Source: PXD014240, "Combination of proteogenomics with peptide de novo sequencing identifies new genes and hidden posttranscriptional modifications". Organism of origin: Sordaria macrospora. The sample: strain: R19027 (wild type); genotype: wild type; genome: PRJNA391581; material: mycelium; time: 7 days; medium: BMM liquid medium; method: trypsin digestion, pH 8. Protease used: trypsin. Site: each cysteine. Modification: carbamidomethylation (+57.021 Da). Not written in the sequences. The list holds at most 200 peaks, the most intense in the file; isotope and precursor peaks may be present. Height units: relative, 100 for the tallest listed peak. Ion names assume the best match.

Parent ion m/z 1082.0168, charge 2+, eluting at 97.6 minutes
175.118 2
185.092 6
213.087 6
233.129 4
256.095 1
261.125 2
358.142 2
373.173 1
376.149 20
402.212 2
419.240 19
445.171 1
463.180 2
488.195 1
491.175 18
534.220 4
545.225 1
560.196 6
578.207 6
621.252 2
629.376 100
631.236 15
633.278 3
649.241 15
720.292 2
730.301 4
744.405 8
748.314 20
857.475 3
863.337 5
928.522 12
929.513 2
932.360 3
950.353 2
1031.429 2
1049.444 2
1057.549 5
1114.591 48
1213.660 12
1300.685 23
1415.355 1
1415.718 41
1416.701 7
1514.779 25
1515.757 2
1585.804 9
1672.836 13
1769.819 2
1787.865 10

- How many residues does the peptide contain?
  20 residues long.

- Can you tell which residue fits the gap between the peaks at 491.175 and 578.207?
  Gap 87.032: serine (S), residue mass 87.032.

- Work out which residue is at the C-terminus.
  R, arginine.

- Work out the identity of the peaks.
  629.376 (y5), 1114.591 (y10), 1415.718 (y13), 1514.779 (y14), 1300.685 (y12), 376.149 (b3), 748.314 (b7), 419.240 (y3), 491.175 (b4), 631.236 (b6-18), 649.241 (b6), 1672.836 (y16), 928.522 (y8), 1213.660 (y11), 1787.865 (y17), 1585.804 (y15), 744.405 (y6), 213.087 (b2), 578.207 (b5), 185.092 (a2), 560.196 (b5-18), 1057.549 (y9), 863.337 (b8), 730.301 (b7-18), 534.220 (int PYDSA), 233.129 (int PY-28), 857.475 (y7), 932.360 (b9-18), 1049.444 (b10), 1031.429 (b10-18), 463.180 (a4), 402.212 (y3-17), 950.353 (b9), 175.118 (y1), 261.125 (int PY), 358.142 (b3-18), 621.252 (a6), 373.173 (int DSAV)

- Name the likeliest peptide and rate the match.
    DPYDSAVDSVGEALDPLPFR [confident, 99%]

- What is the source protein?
  Cupin type-1 domain-containing protein (SMACR_01555, A0A8S9A0E5), residues 55 to 74.